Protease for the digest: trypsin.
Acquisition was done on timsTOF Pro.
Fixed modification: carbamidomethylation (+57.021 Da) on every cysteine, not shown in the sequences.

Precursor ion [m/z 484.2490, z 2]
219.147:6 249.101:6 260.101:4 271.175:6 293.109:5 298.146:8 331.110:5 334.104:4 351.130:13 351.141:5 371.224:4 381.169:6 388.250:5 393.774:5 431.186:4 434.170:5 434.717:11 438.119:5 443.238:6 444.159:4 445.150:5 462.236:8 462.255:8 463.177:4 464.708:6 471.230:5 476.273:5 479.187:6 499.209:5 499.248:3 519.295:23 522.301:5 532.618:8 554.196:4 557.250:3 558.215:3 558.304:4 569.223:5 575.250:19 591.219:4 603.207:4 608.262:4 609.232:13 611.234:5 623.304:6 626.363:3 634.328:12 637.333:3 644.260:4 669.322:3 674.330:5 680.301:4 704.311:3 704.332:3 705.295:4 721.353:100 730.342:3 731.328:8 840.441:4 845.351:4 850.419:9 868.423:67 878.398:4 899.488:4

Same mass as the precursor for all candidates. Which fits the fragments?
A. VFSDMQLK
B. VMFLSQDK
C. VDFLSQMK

Option: A; peptide: VFSDMQLK. The number of matched b and y ions is 6 for A, 2 for B and 2 for C.

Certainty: 99%
Ions assigned: 219.147 a(2) | 334.104 internal SDM | 371.224 y(3)-NH3 | 388.250 y(3) | 431.186 b(4)-H2O | 434.717 y(7)++ | 519.295 y(4) | 634.328 y(5) | 704.332 y(6)-NH3 | 721.353 y(6) | 850.419 y(7)-H2O | 868.423 y(7)